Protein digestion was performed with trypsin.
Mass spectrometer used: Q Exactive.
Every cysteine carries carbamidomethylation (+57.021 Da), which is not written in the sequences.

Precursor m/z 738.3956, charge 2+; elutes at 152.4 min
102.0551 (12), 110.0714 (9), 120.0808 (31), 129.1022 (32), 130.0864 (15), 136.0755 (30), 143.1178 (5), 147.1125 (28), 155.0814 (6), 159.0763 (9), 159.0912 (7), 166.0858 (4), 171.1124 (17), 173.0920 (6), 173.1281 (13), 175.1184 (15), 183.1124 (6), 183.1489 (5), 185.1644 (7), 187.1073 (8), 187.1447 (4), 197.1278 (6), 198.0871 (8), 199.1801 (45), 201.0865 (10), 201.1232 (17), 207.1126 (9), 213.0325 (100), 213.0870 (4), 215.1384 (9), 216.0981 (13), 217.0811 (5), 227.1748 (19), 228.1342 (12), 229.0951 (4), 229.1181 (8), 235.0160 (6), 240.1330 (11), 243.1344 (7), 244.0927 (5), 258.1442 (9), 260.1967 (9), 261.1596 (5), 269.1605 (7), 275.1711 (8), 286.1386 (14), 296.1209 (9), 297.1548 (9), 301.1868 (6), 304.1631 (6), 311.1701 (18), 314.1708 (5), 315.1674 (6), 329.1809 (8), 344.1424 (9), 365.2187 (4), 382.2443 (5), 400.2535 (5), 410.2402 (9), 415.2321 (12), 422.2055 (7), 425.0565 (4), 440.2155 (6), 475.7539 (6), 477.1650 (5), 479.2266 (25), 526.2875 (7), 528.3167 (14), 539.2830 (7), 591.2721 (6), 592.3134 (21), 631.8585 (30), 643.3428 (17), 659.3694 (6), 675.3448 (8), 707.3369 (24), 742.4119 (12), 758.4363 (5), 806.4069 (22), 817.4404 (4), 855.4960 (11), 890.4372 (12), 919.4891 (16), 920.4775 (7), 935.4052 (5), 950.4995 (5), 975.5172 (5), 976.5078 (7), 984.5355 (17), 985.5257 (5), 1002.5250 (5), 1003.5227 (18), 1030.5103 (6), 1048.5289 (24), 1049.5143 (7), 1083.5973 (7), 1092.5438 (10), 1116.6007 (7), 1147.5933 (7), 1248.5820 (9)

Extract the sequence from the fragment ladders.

Converting the precursor at m/z 738.3956 (2+) to neutral mass gives 1474.777 Da.

y ladder as read from the C-terminus, with water plus a proton (19.018) as the base:
y1 147.1125: +128.0947 = K
y2 275.1711: +128.0586 = Q
y3 422.2055: +147.0344 = M(+15.99)
y4 479.2266: +57.0211 = G
y5 592.3134: +113.0868 = L/I
y6 707.3369: +115.0235 = D
y7 806.4069: +99.0700 = V
y8 919.4891: +113.0822 = L/I
y9 1048.5289: +129.0398 = E
y10 1147.5933: +99.0644 = V
Last y ion to MH+: 328.19 = residues not identified by this step

b series, N-terminal residue first, counted from a proton (1.007):
b2 171.1124: +170.1051 = a gap, perhaps A + V, or G + L/I
b3 228.1342: +57.0218 = G
b4 329.1809: +101.0467 = T

Combined: [170.1051 Da]GTVELVDLGM[Oxidation]QK. These steps give only the mass of each gap. L is written for L/I.

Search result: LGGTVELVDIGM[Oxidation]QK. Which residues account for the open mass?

170.1051 Da is LG, whose residues add up to 170.106.
The whole peptide comes to 1474.770 Da, against 1474.777 measured.

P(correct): 99%
What each peak is: 102.0551 E immonium | 129.1022 y1-H2O | 130.0864 y1-NH3 | 143.1178 a2 | 147.1125 y1 | 171.1124 b2 | 198.0871 GGT-H2O internal | 216.0981 GGT internal | 228.1342 b3 | 258.1442 y2-NH3 | 275.1711 y2 | 286.1386 DIG internal | 301.1868 a4 | 311.1701 b4-H2O | 315.1674 GGTV internal | 329.1809 b4 | 410.2402 b5-H2O | 415.2321 y4-CH4SO | 422.2055 y3 | 479.2266 y4 | 528.3167 y5-CH4SO | 539.2830 b6-H2O | 592.3134 y5 | 643.3428 y6-CH4SO | 707.3369 y6 | 742.4119 y7-CH4SO | 806.4069 y7 | 855.4960 y8-CH4SO | 919.4891 y8 | 984.5355 y9-CH4SO | 1048.5289 y9 | 1083.5973 y10-CH4SO | 1147.5933 y10